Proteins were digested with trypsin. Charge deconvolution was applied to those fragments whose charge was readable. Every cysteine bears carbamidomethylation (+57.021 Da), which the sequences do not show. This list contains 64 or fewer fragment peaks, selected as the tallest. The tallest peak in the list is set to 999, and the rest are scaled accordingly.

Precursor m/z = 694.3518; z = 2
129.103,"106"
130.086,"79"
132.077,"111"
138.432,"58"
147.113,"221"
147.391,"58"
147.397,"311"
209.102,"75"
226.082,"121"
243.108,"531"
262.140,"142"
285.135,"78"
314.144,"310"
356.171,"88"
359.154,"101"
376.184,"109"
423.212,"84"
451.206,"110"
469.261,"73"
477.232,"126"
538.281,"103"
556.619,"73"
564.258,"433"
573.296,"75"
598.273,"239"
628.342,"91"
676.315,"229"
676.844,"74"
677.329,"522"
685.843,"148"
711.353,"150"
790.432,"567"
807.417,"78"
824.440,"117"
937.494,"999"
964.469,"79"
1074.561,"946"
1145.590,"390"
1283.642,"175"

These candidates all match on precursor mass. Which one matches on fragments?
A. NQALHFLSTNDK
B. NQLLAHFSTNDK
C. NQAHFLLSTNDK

C

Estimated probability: 99%
What each peak is: 129.10: y1-H2O; 130.09: y1-NH3; 147.11: y1; 209.10: internal AH; 226.08: b2-NH3; 243.11: b2; 262.14: y2; 285.14: internal HF; 314.14: b3; 356.17: internal AHF; 359.15: y3-NH3; 376.18: y3; 423.21: a4; 451.21: b4; 469.26: y8++; 477.23: y4; 564.26: y5; 573.30: y10++; 598.27: b5; 685.84: p-NH3++; 711.35: b6; 790.43: y7; 807.42: b7-NH3; 824.44: b7; 937.49: y8; 1074.56: y9; 1145.59: y10